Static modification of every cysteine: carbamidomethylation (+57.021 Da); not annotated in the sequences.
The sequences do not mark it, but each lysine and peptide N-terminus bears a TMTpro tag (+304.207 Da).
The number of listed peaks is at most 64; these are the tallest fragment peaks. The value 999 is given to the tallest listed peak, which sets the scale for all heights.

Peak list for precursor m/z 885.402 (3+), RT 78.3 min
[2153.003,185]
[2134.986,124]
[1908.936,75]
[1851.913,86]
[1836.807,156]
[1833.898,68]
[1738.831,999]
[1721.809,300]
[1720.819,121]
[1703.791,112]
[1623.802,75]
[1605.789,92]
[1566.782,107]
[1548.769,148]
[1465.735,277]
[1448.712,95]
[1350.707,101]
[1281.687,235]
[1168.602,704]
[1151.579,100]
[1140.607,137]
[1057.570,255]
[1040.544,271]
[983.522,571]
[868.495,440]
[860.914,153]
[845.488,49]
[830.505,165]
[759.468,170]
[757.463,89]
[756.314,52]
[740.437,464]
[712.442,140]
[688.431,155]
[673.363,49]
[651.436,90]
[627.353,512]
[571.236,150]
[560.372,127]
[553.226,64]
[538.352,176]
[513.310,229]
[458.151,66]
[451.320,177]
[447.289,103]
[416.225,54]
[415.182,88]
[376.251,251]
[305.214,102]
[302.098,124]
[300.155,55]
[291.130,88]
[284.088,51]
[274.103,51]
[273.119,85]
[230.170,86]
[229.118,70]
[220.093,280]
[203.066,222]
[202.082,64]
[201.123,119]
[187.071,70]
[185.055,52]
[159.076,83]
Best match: AHNLQDGQLS[Phospho]DTGDLGEDIASN, 70%; else AHNLQDGQLSDT[Phospho]GDLGEDIASN, 25%
Source protein: Kinesin-like protein KIF21A (Kif21a, Q9QXL2)
Protein's organism: Mus musculus
Observed mass: 2653.184 Da
Peaks accounted for (best match):
[2153.003,185] [b18-98]
[2134.986,124] [?]
[1908.936,75] [b16-98]
[1851.913,86] [b15-98]
[1836.807,156] [b14]
[1833.898,68] [?]
[1738.831,999] [b14-98]
[1721.809,300] [?]
[1720.819,121] [?]
[1703.791,112] [?]
[1623.802,75] [b13-98]
[1605.789,92] [?]
[1566.782,107] [b12-98]
[1548.769,148] [?]
[1465.735,277] [b11-98]
[1448.712,95] [?]
[1350.707,101] [b10-98]
[1281.687,235] [b9]
[1168.602,704] [b8]
[1151.579,100] [b8-17]
[1140.607,137] [a8]
[1057.570,255] [?]
[1040.544,271] [b7]
[983.522,571] [b6]
[868.495,440] [b5]
[860.914,153] [?]
[845.488,49] [?]
[830.505,165] [?]
[759.468,170] [?]
[757.463,89] [?]
[756.314,52] [?]
[740.437,464] [b4]
[712.442,140] [a4]
[688.431,155] [?]
[673.363,49] [?]
[651.436,90] [?]
[627.353,512] [b3]
[571.236,150] [?]
[560.372,127] [?]
[553.226,64] [?]
[538.352,176] [?]
[513.310,229] [b2]
[458.151,66] [?]
[451.320,177] [?]
[447.289,103] [?]
[416.225,54] [?]
[415.182,88] [int. DLGE]
[376.251,251] [b1]
[305.214,102] [whole tag]
[302.098,124] [int. GED]
[300.155,55] [int. LGE]
[291.130,88] [y3]
[284.088,51] [int. GED-18]
[274.103,51] [y3-17]
[273.119,85] [y3-18]
[230.170,86] [?]
[229.118,70] [int. DL]
[220.093,280] [y2]
[203.066,222] [y2-17]
[202.082,64] [y2-18]
[201.123,119] [int. DL-28]
[187.071,70] [int. GE]
[185.055,52] [?]
[159.076,83] [int. TG]

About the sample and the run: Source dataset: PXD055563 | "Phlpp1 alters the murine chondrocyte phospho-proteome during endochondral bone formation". Derived from Mus musculus. Sample conditions: material: chondrocytes; extract: phosphopeptide enriched (Fe-NTA); fraction: 04. Protein cleavage by trypsin. Acquisition was done on Orbitrap Fusion Lumos.